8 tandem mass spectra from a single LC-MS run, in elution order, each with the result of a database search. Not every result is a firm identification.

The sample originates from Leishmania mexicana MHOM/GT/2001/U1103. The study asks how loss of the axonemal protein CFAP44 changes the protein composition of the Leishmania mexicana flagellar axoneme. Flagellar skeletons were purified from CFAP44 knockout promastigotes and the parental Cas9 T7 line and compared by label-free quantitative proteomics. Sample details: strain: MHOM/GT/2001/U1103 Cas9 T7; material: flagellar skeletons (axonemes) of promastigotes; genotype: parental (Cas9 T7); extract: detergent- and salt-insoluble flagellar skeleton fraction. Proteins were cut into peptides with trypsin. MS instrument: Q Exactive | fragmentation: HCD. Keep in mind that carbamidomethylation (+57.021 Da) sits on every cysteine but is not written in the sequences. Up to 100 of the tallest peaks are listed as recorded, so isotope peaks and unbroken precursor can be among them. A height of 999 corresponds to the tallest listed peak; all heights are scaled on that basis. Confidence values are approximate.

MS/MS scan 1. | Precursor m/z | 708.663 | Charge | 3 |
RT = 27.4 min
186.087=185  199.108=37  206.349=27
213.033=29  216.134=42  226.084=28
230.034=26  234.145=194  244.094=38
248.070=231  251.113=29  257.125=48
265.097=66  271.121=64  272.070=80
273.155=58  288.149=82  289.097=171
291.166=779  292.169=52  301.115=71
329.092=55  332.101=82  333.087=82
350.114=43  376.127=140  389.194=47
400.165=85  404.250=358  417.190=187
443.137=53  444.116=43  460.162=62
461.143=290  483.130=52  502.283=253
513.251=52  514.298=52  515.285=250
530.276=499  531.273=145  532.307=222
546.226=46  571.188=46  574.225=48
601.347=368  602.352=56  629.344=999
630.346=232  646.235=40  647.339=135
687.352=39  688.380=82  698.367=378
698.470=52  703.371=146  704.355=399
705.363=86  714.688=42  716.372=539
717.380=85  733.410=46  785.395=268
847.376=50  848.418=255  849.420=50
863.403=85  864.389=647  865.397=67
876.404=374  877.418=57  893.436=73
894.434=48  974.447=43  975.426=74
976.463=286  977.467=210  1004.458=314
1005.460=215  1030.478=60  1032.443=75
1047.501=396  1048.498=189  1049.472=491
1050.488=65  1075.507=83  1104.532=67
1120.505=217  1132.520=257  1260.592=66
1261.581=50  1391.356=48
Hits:
  MREIVSCQAGQCGN(+0.98)QIGSK, 99%
Monoisotopic mass: 2122.9558 Da
Neutral mass: 2122.967 Da
Stretches of unproven order: M1-R2, S18-K19
Annotated peaks: [(234.145, "y2"), (291.166, "y3"), (404.250, "y4"), (532.307, "y5"), (647.339, "y6"), (704.355, "y7"), (864.389, "y8"), (1049.472, "y10"), (1120.505, "y11"), (288.149, "b2"), (417.190, "b3"), (530.276, "b4"), (629.344, "b5"), (716.372, "b6"), (876.404, "b7"), (1004.458, "b8"), (1075.507, "b9"), (1132.520, "b10"), (1260.592, "b11"), (216.134, "y2-H2O"), (273.155, "y3-H2O"), (514.298, "y5-H2O"), (515.285, "y5-NH3"), (847.376, "y8-NH3"), (974.447, "y9-H2O"), (975.426, "y9-NH3"), (1032.443, "y10-NH3"), (271.121, "b2-NH3"), (400.165, "b3-NH3"), (513.251, "b4-NH3"), (257.125, "b4-NH3^2"), (698.367, "b6-H2O"), (389.194, "a3"), (502.283, "a4"), (601.347, "a5"), (688.380, "a6"), (1047.501, "a9"), (1104.532, "a10"), (186.087, "int GQ"), (244.094, "int N(+0.98)Q"), (248.070, "int SC"), (289.097, "int CQ"), (301.115, "int GN(+0.98)Q"), (333.087, "int CGN(+0.98)"), (376.127, "int SCQ"), (461.143, "int QCGN(+0.98)"), (292.169, "y3 iso1"), (602.352, "a5 iso1"), (630.346, "b5 iso1"), (705.363, "y7 iso1"), (717.380, "b6 iso1"), (865.397, "y8 iso1"), (1005.460, "b8 iso1"), (1048.498, "a9 iso1")]

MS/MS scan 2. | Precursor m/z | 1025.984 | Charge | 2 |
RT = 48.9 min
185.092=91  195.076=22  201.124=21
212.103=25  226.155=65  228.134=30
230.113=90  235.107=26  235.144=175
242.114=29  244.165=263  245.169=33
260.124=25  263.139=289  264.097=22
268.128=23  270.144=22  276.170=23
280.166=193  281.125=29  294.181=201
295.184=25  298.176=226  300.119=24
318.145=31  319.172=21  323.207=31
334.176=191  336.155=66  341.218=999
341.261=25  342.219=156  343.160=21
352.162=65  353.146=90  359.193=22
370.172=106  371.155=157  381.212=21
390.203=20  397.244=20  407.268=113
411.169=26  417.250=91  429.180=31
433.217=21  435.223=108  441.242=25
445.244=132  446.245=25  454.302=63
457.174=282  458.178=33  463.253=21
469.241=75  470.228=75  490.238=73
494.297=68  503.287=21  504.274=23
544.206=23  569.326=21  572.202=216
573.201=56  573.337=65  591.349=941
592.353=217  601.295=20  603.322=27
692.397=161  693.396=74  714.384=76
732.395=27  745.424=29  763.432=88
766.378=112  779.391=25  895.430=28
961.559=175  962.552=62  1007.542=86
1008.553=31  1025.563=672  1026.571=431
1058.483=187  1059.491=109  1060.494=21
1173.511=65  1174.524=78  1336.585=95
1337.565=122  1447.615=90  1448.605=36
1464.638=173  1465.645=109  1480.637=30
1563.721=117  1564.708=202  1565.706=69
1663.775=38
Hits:
  QTSAVVQYDYEYLGNSGR at M+1, 99%
Monoisotopic mass: 2048.9439 Da
Neutral mass: 2049.953 Da (M+1 peak)
Stretches of unproven order: Q1-T2, S3-V5, S16-R18
Annotated peaks: [(319.172, "y3"), (433.217, "y4"), (490.238, "y5"), (603.322, "y6"), (766.378, "y7"), (895.430, "y8"), (1058.483, "y9"), (1173.511, "y10"), (1336.585, "y11"), (1464.638, "y12"), (1563.721, "y13"), (230.113, "b2"), (714.384, "b7"), (1447.615, "b12"), (212.103, "b2-H2O"), (300.119, "b3-NH3"), (370.172, "b4-H2O"), (371.155, "b4-NH3"), (469.241, "b5-H2O"), (470.228, "b5-NH3"), (1059.491, "y9 iso1"), (1060.494, "y9 iso2"), (1174.524, "y10 iso1"), (1465.645, "y12 iso1")]

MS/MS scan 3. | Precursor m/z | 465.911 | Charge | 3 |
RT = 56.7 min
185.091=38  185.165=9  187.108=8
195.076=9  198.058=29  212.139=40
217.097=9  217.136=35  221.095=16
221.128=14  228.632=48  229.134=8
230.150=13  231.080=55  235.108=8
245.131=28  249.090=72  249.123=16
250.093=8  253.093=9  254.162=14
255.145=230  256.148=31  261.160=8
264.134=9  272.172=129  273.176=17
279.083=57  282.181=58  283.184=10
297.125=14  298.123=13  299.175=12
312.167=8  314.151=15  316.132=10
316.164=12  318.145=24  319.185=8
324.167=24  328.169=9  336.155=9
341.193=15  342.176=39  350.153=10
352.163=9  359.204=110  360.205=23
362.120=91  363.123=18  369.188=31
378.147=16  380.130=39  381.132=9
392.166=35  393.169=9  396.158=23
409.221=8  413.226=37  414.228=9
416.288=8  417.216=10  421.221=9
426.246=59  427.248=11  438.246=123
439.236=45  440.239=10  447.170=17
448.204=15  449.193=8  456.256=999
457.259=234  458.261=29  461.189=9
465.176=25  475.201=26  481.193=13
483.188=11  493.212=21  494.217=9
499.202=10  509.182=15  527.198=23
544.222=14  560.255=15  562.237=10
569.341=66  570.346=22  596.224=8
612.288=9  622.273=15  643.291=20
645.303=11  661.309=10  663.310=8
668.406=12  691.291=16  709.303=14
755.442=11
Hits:
  IMM(+15.99)TFSVIPSPR at M+1, 90%
  IM(+15.99)MTFSVIPSPR at M+1, 5%
The fragments leave the site open.
Monoisotopic mass: 1393.7098 Da
Neutral mass: 1394.711 Da (M+1 peak)
Stretches of unproven order: I1-M2, P11-R12
Annotated peaks under the best match: [(272.172, "y2"), (359.204, "y3"), (456.256, "y4"), (228.632, "y4^2"), (569.341, "y5"), (668.406, "y6"), (755.442, "y7"), (245.131, "b2"), (392.166, "b3"), (493.212, "b4"), (254.162, "y2-H2O"), (255.145, "y2-NH3"), (341.193, "y3-H2O"), (342.176, "y3-NH3"), (438.246, "y4-H2O"), (328.169, "b3-CH4SO"), (475.201, "b4-H2O"), (622.273, "b5-H2O"), (709.303, "b6-H2O"), (217.136, "a2"), (185.091, "int PS"), (187.108, "int SV"), (217.097, "int FS-H2O"), (221.095, "int M(+15.99)T-CO"), (221.128, "int TF-CO"), (231.080, "int M(+15.99)T-H2O"), (235.108, "int FS"), (249.090, "int M(+15.99)T"), (249.123, "int TF"), (279.083, "int MM(+15.99)"), (318.145, "int TFS-H2O"), (336.155, "int TFS"), (362.120, "int MM(+15.99)T-H2O"), (378.147, "int M(+15.99)TF-H2O"), (380.130, "int MM(+15.99)T"), (396.158, "int M(+15.99)TF"), (483.188, "int M(+15.99)TFS"), (527.198, "int MM(+15.99)TF"), (229.134, "y4^2 iso1"), (250.093, "int M(+15.99)T iso1"), (256.148, "y2-NH3 iso1"), (273.176, "y2 iso1"), (360.205, "y3 iso1"), (363.123, "int MM(+15.99)T-H2O iso1"), (381.132, "int MM(+15.99)T iso1"), (393.169, "b3 iso1"), (457.259, "y4 iso1"), (458.261, "y4 iso2"), (494.217, "b4 iso1"), (570.346, "y5 iso1")]

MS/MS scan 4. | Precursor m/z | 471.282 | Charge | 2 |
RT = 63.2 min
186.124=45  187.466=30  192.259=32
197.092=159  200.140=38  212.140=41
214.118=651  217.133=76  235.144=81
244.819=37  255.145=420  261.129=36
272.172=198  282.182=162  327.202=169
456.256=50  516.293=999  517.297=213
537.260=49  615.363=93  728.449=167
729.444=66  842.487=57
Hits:
  VNLVPFPR, 99%
Monoisotopic mass: 940.5494 Da
Neutral mass: 940.549 Da
Stretches of unproven order: P5-F6, P7-R8
Annotated peaks: [(272.172, "y2"), (516.293, "y4"), (615.363, "y5"), (728.449, "y6"), (842.487, "y7"), (214.118, "b2"), (327.202, "b3"), (255.145, "y2-NH3"), (197.092, "b2-NH3"), (186.124, "a2"), (517.297, "y4 iso1")]

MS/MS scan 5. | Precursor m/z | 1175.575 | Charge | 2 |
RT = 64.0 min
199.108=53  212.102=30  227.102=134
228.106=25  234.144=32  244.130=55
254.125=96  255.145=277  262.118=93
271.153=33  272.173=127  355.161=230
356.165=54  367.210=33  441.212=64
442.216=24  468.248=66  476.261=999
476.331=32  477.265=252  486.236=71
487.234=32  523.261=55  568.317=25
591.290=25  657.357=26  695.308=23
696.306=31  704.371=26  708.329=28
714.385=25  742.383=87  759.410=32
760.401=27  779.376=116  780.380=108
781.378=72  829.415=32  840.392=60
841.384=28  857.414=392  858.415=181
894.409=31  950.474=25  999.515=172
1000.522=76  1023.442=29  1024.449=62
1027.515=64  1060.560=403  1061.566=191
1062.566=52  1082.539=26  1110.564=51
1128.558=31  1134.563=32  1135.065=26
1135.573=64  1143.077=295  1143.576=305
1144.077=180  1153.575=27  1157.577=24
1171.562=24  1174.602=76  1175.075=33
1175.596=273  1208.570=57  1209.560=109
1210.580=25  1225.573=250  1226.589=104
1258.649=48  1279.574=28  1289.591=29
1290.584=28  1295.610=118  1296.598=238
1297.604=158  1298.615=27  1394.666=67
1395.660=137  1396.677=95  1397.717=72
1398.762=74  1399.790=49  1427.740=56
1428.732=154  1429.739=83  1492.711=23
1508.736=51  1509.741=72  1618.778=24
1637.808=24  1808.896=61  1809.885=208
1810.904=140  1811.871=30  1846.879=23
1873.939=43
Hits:
  NRLTQEDAVM(+15.99)N(+0.98)GWLLDGFPR at M+1, 90%
Monoisotopic mass: 2348.1219 Da
Neutral mass: 2349.135 Da (M+1 peak)
Stretches of unproven order: N1-R2, L3-E6, A8-V9, M10-N11, G12-L14, G17-F18, P19-R20
Annotated peaks: [(272.173, "y2"), (476.261, "y4"), (591.290, "y5"), (704.371, "y6"), (1060.560, "y9"), (1492.711, "y13"), (271.153, "b2"), (742.383, "b6"), (857.414, "b7"), (1027.515, "b9"), (1289.591, "b11"), (255.145, "y2-NH3"), (1157.577, "y10-H2O"), (1428.732, "y13-CH4SO"), (254.125, "b2-NH3"), (367.210, "b3-NH3"), (840.392, "b7-NH3"), (1809.885, "b16-CH4SO"), (714.385, "a6"), (829.415, "a7"), (1143.077, "precursor-CH4SO^2"), (1175.075, "precursor^2"), (477.265, "y4 iso1"), (858.415, "b7 iso1"), (1061.566, "y9 iso1"), (1062.566, "y9 iso2"), (1143.576, "precursor-CH4SO^2 iso1"), (1144.077, "precursor-CH4SO^2 iso2"), (1290.584, "b11 iso1"), (1429.739, "y13-CH4SO iso1")]

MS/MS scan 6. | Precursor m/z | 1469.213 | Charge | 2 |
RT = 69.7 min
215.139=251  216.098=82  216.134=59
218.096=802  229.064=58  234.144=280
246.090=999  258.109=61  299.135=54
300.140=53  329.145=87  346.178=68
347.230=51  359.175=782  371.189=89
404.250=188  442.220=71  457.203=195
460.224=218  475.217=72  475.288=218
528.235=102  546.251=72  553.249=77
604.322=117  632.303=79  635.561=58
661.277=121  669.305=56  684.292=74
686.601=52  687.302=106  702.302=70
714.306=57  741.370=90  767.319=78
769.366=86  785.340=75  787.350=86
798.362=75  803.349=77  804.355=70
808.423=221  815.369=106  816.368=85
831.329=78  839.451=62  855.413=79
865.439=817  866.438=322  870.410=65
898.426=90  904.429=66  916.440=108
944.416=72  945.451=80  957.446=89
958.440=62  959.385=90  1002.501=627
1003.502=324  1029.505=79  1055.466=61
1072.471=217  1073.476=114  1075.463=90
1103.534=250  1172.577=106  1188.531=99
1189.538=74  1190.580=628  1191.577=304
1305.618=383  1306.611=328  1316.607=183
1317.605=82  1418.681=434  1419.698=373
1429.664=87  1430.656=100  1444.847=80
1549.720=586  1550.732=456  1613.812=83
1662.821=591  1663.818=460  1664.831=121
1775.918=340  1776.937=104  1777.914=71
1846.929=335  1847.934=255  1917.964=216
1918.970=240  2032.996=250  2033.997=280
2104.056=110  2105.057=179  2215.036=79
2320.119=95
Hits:
  NMITGTSQADAAILMIDSTHGGFEAGISK at M+1, 99%
Monoisotopic mass: 2935.4056 Da
Neutral mass: 2936.411 Da (M+1 peak)
Stretches of unproven order: N1-M2, G5-Q8, G22-F23, S28-K29
Annotated peaks: [(234.144, "y2"), (347.230, "y3"), (404.250, "y4"), (475.288, "y5"), (604.322, "y6"), (808.423, "y8"), (865.439, "y9"), (1002.501, "y10"), (1103.534, "y11"), (1190.580, "y12"), (1305.618, "y13"), (1418.681, "y14"), (1549.720, "y15"), (1662.821, "y16"), (1775.918, "y17"), (1846.929, "y18"), (1917.964, "y19"), (2032.996, "y20"), (2104.056, "y21"), (246.090, "b2"), (359.175, "b3"), (460.224, "b4"), (904.429, "b9"), (216.134, "y2-H2O"), (1172.577, "y12-H2O"), (2215.036, "y22-NH3"), (229.064, "b2-NH3"), (442.220, "b4-H2O"), (687.302, "b7-H2O"), (815.369, "b8-H2O"), (1072.471, "b11-H2O"), (1613.812, "b16-H2O"), (218.096, "a2"), (215.139, "int IT"), (216.098, "int SQ"), (258.109, "int ADA"), (329.145, "int ADAA"), (346.178, "int MIT"), (816.368, "b8-H2O iso1"), (866.438, "y9 iso1"), (1003.502, "y10 iso1"), (1073.476, "b11-H2O iso1"), (1191.577, "y12 iso1"), (1306.611, "y13 iso1"), (1550.732, "y15 iso1"), (1663.818, "y16 iso1"), (1664.831, "y16 iso2"), (1847.934, "y18 iso1"), (1918.970, "y19 iso1"), (2033.997, "y20 iso1"), (2105.057, "y21 iso1")]

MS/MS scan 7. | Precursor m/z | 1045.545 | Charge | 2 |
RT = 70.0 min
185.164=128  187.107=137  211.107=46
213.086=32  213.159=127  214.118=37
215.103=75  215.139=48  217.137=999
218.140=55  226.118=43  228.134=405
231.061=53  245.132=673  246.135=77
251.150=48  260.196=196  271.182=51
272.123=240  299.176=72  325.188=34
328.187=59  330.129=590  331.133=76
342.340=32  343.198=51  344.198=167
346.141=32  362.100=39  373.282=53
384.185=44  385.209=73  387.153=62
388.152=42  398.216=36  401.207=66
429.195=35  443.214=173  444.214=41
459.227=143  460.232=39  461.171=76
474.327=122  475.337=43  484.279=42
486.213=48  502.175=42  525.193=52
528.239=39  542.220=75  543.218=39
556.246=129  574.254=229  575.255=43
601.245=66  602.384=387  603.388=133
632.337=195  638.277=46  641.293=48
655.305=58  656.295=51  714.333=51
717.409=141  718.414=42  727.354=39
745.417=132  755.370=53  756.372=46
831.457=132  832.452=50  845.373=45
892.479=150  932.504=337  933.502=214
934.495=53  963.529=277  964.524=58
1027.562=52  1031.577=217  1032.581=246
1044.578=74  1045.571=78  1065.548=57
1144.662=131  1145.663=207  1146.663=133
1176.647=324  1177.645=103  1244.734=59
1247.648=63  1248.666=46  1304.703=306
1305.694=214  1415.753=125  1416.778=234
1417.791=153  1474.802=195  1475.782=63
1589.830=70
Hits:
  MLVDDVGDVLVTNDGATILK at M+2, 99%
Monoisotopic mass: 2087.0820 Da
Neutral mass: 2089.075 Da (M+2 peak)
Stretches of unproven order: M1-L2, G7-D8, G15-A16, L19-K20
Annotated peaks: [(260.196, "y2"), (373.282, "y3"), (474.327, "y4"), (602.384, "y6"), (717.409, "y7"), (831.457, "y8"), (932.504, "y9"), (1031.577, "y10"), (1144.662, "y11"), (1415.753, "y14"), (245.132, "b2"), (344.198, "b3"), (459.227, "b4"), (574.254, "b5"), (845.373, "b8"), (556.246, "b5-H2O"), (655.305, "b6-H2O"), (217.137, "a2"), (272.123, "int DVG"), (328.187, "int LVD"), (330.129, "int VDD"), (343.198, "int GATI"), (385.209, "int GDVL"), (387.153, "int DDVG"), (429.195, "int VDDV"), (443.214, "int LVDD"), (218.140, "a2 iso1"), (246.135, "b2 iso1"), (331.133, "int VDD iso1"), (444.214, "int LVDD iso1"), (460.232, "b4 iso1"), (575.255, "b5 iso1"), (603.388, "y6 iso1"), (718.414, "y7 iso1"), (933.502, "y9 iso1"), (1032.581, "y10 iso1"), (1145.663, "y11 iso1"), (1146.663, "y11 iso2")]

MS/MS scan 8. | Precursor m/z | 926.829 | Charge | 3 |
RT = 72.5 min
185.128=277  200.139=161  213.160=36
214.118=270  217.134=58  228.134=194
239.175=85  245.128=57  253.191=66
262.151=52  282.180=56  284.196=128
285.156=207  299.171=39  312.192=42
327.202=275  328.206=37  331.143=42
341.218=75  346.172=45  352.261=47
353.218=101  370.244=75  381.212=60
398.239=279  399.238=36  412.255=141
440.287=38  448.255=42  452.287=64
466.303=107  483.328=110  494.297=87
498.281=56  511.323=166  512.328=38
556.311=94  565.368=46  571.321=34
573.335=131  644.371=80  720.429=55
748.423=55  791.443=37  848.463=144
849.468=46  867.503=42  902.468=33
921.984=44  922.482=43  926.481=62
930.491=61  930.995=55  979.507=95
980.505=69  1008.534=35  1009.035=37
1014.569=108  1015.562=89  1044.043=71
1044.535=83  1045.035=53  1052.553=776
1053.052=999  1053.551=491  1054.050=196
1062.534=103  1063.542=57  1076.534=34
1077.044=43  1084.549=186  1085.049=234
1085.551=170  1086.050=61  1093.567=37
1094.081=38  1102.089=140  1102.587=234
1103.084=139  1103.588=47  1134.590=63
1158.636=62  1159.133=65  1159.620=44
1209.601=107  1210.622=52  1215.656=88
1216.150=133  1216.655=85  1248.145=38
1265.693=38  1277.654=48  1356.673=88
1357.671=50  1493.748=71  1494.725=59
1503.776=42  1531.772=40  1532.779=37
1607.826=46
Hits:
  LAVNLVPFPR(+0.98)LHFFM(+15.99)MGFAPLTSR, 60%
  LAVNLVPFPRLHFFM(+15.99)MGFAPLTSR at M+1, 25%
  something else, 15%
The 1 Da shift has two readings: isotope or deamidation.
Neutral mass: 2777.465 Da
Annotated peaks under the best match: [(262.151, "y2"), (573.335, "y5"), (644.371, "y6"), (791.443, "y7"), (848.463, "y8"), (979.507, "y9"), (1134.590, "y19^2"), (1248.145, "y21^2"), (185.128, "b2"), (284.196, "b3"), (398.239, "b4"), (511.323, "b5"), (245.128, "y2-NH3"), (346.172, "y3-NH3"), (556.311, "y5-NH3"), (1062.534, "y10-CH4SO"), (1209.601, "y11-CH4SO"), (1356.673, "y12-CH4SO"), (1076.534, "y18-NH3^2"), (381.212, "b4-NH3"), (494.297, "b5-NH3"), (370.244, "a4"), (483.328, "a5"), (282.180, "int APL"), (285.156, "int AVN"), (312.192, "int PLT"), (327.202, "int VNL"), (328.206, "int VNL iso1"), (399.238, "b4 iso1"), (512.328, "b5 iso1"), (849.468, "y8 iso1"), (980.505, "y9 iso1"), (1063.542, "y10-CH4SO iso1"), (1077.044, "y18-NH3^2 iso1"), (1357.671, "y12-CH4SO iso1")]